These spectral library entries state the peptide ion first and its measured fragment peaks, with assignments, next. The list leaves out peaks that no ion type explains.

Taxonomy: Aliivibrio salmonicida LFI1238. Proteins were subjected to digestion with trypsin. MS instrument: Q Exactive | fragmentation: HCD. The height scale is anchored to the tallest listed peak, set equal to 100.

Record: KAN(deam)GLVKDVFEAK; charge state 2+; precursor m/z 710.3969
{101.108, 9} a1
{102.055, 5} immonium E
{120.081, 16} immonium F
{129.102, 100} y1-H2O
{130.086, 19} y1-NH3
{143.118, 3} int. GL-CO
{147.113, 26} y1
{171.112, 3} int. GL
{182.129, 5} b2-H2O
{183.113, 6} b2-NH3
{185.165, 12} int. LV-CO
{200.139, 18} b2
{201.123, 6} y2-NH3
{213.160, 12} int. LV
{218.150, 40} y2
{228.171, 3} int. VK
{249.123, 3} int. FE-CO
{277.118, 5} int. FE
{286.139, 6} int. N(deam)GL
{297.156, 3} b3-H2O
{298.140, 4} b3-NH3
{315.166, 30} b3
{329.182, 9} y3-H2O
{347.193, 4} y3
{357.177, 3} int. AN(deam)GL
{385.208, 4} int. N(deam)GLV
{485.271, 3} b5
{494.262, 6} y4
{553.316, 5} y10^2
{584.340, 5} b6
{593.329, 9} y5
{601.825, 3} b11^2
{602.322, 3} y11-NH3^2
{610.829, 18} y11^2
{637.344, 3} b12^2
{646.349, 9} y12^2
{690.343, 4} y6-H2O
{701.391, 9} precursor-H2O^2
{708.356, 7} y6
{827.461, 3} b8
{836.451, 10} y7
{935.521, 4} y8
{1105.625, 11} y10
{1202.644, 5} b11
{1220.653, 8} y11
{1273.680, 3} b12
{1291.691, 6} y12
Probability: 0.99

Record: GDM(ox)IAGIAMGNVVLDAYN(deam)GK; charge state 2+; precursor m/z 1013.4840
{143.118, 15} int. GI-CO
{147.113, 19} y1
{171.113, 7} int. GI
{185.128, 13} int. IA
{186.124, 14} y2-H2O
{201.123, 30} int. LD-CO
{204.134, 45} y2
{229.118, 7} int. LD
{233.131, 17} int. M(ox)I-CO
{235.107, 12} int. AY
{242.150, 19} int. IAG
{256.092, 18} b3-CH4SO
{261.125, 12} int. M(ox)I
{263.069, 15} int. DM(ox)
{301.151, 15} y3-H2O
{319.161, 63} y3
{320.091, 100} b3
{332.163, 11} int. M(ox)IA
{389.184, 12} int. M(ox)IAG
{405.179, 16} a4
{433.175, 15} b4
{440.214, 19} b5-CH4SO
{476.216, 13} a5
{482.224, 35} y4
{497.234, 24} b6-CH4SO
{504.213, 16} b5
{553.259, 37} y5
{561.234, 22} b6
{668.289, 20} y6
{745.353, 13} b8
{781.369, 32} y7
{880.437, 21} y8
{1150.563, 18} y11
{1281.618, 14} y12
{1282.621, 18} y12 iso1
{1352.657, 45} y13
{1522.750, 12} y15
{1523.751, 14} y15 iso1
Probability: 0.99